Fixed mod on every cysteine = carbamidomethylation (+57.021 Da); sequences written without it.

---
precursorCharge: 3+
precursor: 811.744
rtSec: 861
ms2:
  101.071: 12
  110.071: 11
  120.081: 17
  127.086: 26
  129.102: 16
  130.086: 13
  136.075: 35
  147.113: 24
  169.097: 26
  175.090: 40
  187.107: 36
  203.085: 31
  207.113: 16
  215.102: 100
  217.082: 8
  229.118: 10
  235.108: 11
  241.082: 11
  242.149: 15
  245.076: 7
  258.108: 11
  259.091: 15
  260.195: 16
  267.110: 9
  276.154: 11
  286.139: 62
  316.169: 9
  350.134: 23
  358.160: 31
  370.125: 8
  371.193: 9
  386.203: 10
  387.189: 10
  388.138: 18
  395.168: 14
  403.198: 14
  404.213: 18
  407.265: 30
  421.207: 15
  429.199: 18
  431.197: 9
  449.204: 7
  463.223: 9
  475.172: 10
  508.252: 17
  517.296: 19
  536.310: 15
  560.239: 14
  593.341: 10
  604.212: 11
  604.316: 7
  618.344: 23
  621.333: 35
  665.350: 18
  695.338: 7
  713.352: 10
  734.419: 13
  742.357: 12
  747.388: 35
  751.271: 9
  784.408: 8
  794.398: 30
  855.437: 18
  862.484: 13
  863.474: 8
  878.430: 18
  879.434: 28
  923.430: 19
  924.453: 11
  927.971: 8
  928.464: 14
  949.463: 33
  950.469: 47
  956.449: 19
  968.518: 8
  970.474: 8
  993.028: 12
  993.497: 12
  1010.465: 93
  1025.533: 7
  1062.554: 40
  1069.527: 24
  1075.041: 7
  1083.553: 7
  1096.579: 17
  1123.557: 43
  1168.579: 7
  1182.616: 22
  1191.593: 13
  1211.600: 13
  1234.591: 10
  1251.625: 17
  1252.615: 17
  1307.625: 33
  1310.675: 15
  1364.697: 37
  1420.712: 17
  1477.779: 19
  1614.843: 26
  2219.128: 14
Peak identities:
ion	m/z
y1 +K	147.11
y2 +L	260.20
y3 +F	407.27
y4 +E	536.31
y5 +E	665.35
y6 +E	794.40
y7 +E	923.43
y8 +S	1010.47
y9 +I	1123.56
y10 +Q	1251.63
y11 +L	1364.70
y12 +L	1477.78
y13 +H	1614.84
y16++ +IQE	993.03
y18 +AY	2219.13
b2 +VD	215.10
b3 +A	286.14
b4 +Y	449.20
b8	956.45
b9 +L	1069.53
b10 +L	1182.62
b11 +Q	1310.68
b16++	949.46
y1-H2O	129.10
y1-NH3	130.09
y10-NH3	1234.59
y15-NH3++	927.97
b4-H2O	431.20
b13-NH3++	747.39
a2	187.11
a4	421.21
internal AY-CO	207.11
internal SE	217.08
internal AY	235.11
internal EE-H2O	241.08
internal IQ	242.15
internal QE	258.11
internal EE	259.09
internal EH	267.11
internal DAY	350.13
internal EEE-H2O	370.13
internal IQE	371.19
internal EEE	388.14
internal QEH	395.17
internal DAYI	463.22
internal IQEH	508.25
imm. Q	101.07
imm. H	110.07
imm. F	120.08
imm. Y	136.08
Best candidate: VDAYIQEHLLQISEEEEFLK
How sure: firm, 99%
Monoisotopic mass: 2432.2111 Da | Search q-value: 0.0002 | Measured neutral mass: 2432.210 Da | Order not fixed by the main ion series: V1-D2, I5-E7

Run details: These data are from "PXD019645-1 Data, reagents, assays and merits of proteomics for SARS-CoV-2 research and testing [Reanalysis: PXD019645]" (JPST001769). Cleaved with trypsin. Instrument | Orbitrap Fusion Lumos.